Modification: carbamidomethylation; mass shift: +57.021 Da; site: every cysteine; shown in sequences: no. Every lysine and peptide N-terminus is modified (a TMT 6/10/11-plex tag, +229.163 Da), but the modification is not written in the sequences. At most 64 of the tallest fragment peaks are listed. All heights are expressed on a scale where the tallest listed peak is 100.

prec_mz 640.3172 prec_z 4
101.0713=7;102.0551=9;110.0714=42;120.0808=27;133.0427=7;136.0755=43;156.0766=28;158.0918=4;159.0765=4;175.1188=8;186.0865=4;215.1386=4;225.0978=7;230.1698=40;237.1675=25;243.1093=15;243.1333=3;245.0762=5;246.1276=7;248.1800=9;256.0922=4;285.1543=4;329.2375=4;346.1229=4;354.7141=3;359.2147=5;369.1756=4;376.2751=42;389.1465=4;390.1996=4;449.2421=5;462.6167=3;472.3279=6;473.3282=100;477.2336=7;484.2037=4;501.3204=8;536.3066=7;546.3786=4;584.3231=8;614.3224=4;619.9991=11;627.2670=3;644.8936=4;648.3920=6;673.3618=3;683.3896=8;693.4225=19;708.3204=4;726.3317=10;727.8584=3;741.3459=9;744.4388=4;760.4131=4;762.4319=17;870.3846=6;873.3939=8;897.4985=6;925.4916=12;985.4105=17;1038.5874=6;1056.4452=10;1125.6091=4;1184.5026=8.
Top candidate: CSYTEDAQCIDGTIEIPK, probability 0.99
Modified residues: only the fixed ones
Theoretical neutral mass: 2557.2446 Da
Precursor error: -1.9 ppm
Matched intensity: 49%
Cleavages seen: 9 of 17
Protein: Beta-2-glycoprotein 1 (APOH, P17690)
Protein's organism: Bos taurus
Precursor neutral mass: 2557.240 Da
Fragment assignments:
376.2751 → y1
473.3282 → y2
237.1675 → y2++
390.1996 → b1
477.2336 → b2
741.3459 → b4
870.3846 → b5
985.4105 → b6
1056.4452 → b7
1184.5026 → b8
449.2421 → a2
346.1229 → internal-TED
389.1465 → internal-CID
101.0713 → immonium Q
102.0551 → immonium E
133.0427 → immonium C(cam)
136.0755 → immonium Y
230.1698 → cleaved tag

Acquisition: Material from Bos taurus was analysed. Sample conditions: strain: Holstein; material: blood plasma. The protease here was trypsin. Instrument: Q Exactive Plus.